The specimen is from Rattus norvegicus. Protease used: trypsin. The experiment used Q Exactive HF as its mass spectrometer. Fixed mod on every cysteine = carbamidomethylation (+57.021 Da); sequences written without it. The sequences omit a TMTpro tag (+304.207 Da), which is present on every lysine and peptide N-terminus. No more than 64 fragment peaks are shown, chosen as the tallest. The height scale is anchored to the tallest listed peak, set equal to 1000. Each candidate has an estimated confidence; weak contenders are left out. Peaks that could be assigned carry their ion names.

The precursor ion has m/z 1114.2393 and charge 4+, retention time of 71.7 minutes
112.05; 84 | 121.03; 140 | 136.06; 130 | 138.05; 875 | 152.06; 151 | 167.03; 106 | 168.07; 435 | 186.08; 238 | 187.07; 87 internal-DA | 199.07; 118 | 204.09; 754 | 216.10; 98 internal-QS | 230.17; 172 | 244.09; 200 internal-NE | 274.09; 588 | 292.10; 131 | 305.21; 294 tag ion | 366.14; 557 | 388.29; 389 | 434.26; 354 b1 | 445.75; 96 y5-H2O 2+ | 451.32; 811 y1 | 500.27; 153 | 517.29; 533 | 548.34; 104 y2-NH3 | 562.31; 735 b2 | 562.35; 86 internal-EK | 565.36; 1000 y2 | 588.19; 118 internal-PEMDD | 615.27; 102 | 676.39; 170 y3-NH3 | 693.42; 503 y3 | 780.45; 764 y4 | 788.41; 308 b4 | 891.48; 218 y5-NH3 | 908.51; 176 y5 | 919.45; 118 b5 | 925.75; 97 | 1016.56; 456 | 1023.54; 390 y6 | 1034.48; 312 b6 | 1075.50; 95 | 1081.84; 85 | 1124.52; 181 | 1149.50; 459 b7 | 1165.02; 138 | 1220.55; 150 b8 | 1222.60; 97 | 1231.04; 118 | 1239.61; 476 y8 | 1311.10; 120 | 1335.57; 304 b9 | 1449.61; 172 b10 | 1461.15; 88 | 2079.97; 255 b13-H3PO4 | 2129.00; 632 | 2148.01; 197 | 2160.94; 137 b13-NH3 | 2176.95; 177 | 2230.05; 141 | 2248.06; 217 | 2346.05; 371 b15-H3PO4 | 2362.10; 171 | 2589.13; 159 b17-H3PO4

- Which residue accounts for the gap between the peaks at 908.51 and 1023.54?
  Spacing 115.03 -> aspartate (D), residue mass 115.03.

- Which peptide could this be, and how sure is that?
  EQPEMDDADNS(ph)EKS(ph)VNEENGEVSEDQSQNK (prob. 0.95)